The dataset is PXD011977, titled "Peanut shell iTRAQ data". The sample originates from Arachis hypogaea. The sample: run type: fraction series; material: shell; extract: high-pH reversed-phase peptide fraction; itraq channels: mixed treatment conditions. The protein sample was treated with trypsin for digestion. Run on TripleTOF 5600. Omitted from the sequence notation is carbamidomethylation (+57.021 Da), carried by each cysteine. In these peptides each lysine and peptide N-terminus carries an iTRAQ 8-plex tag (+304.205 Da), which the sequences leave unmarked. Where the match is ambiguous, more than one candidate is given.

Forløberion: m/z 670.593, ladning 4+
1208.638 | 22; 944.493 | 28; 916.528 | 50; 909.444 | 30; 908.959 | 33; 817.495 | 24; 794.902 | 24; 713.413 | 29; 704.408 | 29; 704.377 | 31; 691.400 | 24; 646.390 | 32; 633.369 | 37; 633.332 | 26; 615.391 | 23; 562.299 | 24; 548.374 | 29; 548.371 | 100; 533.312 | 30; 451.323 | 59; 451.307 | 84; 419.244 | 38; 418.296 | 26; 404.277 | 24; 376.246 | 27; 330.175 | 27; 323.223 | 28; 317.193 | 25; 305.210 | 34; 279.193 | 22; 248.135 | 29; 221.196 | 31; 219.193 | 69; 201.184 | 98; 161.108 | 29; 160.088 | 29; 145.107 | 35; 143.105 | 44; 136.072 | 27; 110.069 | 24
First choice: AGEAAIVYEHGADVEALMPK (confidence 0.99)
Elemental formula: C105[13C]14H191N29[15N]2O36S
Monoisotopic mass: 2678.4199 Da
Bonds covered: 12 of 19
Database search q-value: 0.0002
Observed mass: 2678.343 Da
Assigned peaks:
y2: 548.37
y1: 451.32
b7: 916.53
b4: 633.37
cleaved tag: 305.21
b15^2: 908.96
b5: 704.38
b16^2: 944.49
b1: 376.25
Imm-H: 110.07
b6: 817.50
b13^2: 794.90
b3: 562.30
b9: 1208.64